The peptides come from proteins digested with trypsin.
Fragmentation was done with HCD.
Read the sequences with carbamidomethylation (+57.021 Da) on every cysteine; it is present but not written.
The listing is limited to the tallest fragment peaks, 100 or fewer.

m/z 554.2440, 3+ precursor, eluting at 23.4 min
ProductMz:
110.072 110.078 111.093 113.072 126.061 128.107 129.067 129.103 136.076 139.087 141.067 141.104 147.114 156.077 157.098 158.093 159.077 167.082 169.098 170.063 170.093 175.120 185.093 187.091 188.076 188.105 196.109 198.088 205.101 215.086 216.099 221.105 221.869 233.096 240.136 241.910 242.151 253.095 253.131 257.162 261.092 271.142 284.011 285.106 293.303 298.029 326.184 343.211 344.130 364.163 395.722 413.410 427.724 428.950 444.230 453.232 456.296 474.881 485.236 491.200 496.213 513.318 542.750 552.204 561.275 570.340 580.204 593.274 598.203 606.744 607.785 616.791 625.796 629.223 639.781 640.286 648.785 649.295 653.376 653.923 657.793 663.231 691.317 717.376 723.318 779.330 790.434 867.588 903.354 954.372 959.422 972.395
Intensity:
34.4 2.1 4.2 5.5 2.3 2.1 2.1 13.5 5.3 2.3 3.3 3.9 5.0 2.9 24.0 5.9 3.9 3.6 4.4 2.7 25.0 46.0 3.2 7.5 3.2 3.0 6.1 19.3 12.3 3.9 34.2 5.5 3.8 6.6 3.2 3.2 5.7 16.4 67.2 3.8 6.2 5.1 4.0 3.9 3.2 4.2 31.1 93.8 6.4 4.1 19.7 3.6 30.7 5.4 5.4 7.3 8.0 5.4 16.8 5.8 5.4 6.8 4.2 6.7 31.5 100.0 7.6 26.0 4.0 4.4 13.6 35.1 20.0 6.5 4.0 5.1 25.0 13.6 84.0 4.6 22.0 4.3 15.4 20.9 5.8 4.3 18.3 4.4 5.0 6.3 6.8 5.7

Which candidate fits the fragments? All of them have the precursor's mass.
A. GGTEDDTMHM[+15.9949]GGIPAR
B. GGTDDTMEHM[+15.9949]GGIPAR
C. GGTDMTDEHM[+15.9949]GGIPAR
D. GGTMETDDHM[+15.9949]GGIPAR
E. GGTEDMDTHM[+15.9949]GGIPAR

D fits best.

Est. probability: 99%
What each peak is:
175.120,y1
343.211,y3
456.296,y4
513.318,y5
257.162,y5 2+
570.340,y6
717.376,y7
427.724,y8 2+
485.236,y9 2+
542.750,y10 2+
593.274,y11 2+
657.793,y12 2+
723.318,y13 2+
216.099,b3
158.093,y1-NH3
326.184,y3-NH3
653.376,y7-CH4SO
790.434,y8-CH4SO
395.722,y8-CH4SO 2+
453.232,y9-CH4SO 2+
561.275,y11-CH4SO 2+
625.796,y12-CH4SO 2+
648.785,y12-H2O 2+
691.317,y13-CH4SO 2+
198.088,b3-H2O
188.105,a3
141.067,int(GT-H2O)
141.104,int(PA-CO)
159.077,int(GT)
169.098,int(PA)
205.101,int(TM-CO)
215.086,int(TM-H2O)
233.096,int(TM)
253.095,int(DH)
261.092,int(ME)
285.106,int(HM[+15.9949])
110.072,imm. H